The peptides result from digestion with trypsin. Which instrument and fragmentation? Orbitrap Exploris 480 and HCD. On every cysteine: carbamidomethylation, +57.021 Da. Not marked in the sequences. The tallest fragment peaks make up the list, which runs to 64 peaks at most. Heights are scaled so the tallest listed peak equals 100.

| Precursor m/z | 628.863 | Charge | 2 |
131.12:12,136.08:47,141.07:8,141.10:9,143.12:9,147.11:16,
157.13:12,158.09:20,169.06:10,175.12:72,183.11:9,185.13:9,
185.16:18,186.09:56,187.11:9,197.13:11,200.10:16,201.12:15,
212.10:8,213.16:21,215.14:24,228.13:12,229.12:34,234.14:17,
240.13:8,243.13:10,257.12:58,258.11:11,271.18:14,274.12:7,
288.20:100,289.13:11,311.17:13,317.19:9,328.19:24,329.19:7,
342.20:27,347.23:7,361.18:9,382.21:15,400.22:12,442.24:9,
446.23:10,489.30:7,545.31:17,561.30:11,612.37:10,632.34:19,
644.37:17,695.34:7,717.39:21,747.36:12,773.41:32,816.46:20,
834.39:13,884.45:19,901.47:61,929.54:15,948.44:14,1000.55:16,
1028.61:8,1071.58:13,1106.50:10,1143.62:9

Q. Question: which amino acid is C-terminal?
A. Residue: lysine (K).

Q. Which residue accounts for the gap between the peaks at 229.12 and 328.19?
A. The step is 99.07; valine (V) has residue mass 99.07 and matches it.

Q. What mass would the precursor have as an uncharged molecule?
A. It is 1255.711 Da, since (m/z − 1.00728) × 2 gives that value.

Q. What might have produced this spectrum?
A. IDVLVNNAGITK
Posterior probability: 0.99

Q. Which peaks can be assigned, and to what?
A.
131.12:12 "?",136.08:47 "?",141.07:8 "?",141.10:9 "?",143.12:9 "?",147.11:16 "y1+",
157.13:12 "?",158.09:20 "?",169.06:10 "?",175.12:72 "?",183.11:9 "?",185.13:9 "?",
185.16:18 "?",186.09:56 "?",187.11:9 "?",197.13:11 "?",200.10:16 "?",201.12:15 "a2+",
212.10:8 "?",213.16:21 "?",215.14:24 "?",228.13:12 "?",229.12:34 "b2+",234.14:17 "?",
240.13:8 "?",243.13:10 "?",257.12:58 "?",258.11:11 "?",271.18:14 "?",274.12:7 "?",
288.20:100 "?",289.13:11 "?",311.17:13 "?",317.19:9 "?",328.19:24 "b3+",329.19:7 "?",
342.20:27 "?",347.23:7 "?",361.18:9 "?",382.21:15 "?",400.22:12 "y8-NH3++",442.24:9 "?",
446.23:10 "?",489.30:7 "y5+",545.31:17 "?",561.30:11 "?",612.37:10 "?",632.34:19 "?",
644.37:17 "?",695.34:7 "?",717.39:21 "y7+",747.36:12 "?",773.41:32 "?",816.46:20 "y8+",
834.39:13 "?",884.45:19 "?",901.47:61 "?",929.54:15 "y9+",948.44:14 "?",1000.55:16 "?",
1028.61:8 "y10+",1071.58:13 "?",1106.50:10 "?",1143.62:9 "y11+"
Another precursor seems to contribute: ANAVQEVVEAAR, 2+, precursor 628.83. Ions: 175.12 is y1+; 186.09 is b2+; 257.12 is b3+; 317.19 is y3+; 446.23 is y4+; 545.31 is y5+; 644.37 is y6+; 773.41 is y7+; 901.47 is y8+; 1071.58 is y10+